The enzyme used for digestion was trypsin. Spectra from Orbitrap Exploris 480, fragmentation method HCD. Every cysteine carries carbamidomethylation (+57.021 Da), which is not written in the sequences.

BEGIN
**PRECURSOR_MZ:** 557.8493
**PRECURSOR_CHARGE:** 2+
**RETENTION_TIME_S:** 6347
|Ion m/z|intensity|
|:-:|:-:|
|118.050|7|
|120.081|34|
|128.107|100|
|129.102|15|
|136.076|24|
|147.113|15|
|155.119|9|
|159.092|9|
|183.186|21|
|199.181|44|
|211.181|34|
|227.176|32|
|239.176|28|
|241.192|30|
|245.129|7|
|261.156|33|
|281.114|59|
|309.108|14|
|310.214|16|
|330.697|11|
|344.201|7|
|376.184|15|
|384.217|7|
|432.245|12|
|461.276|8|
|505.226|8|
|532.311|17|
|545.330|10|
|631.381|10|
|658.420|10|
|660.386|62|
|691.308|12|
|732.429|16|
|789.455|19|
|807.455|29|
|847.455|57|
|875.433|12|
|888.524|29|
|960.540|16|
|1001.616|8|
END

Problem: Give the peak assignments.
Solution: 147.113 is y1; 432.245 is y4; 545.330 is y5; 658.420 is y6; 789.455 is y7; 888.524 is y8; 1001.616 is y9; 227.176 is b2; 129.102 is y1-H2O; 199.181 is a2

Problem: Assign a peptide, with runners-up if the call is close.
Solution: ILVMLLGVEK
Conf.: firm

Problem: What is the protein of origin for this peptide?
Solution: DBB domain-containing protein (A0A8R2C7S9), residues 293 to 302 (other genes whose proteins hold it: 3).

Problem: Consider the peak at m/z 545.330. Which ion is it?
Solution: m/z: 545.330 | Ion: y5 | Description: the last 5 residues (LGVEK), charge 1+

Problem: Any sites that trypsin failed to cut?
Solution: There are none.

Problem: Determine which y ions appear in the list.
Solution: y1, y4, y5, y6, y7, y8 and y9.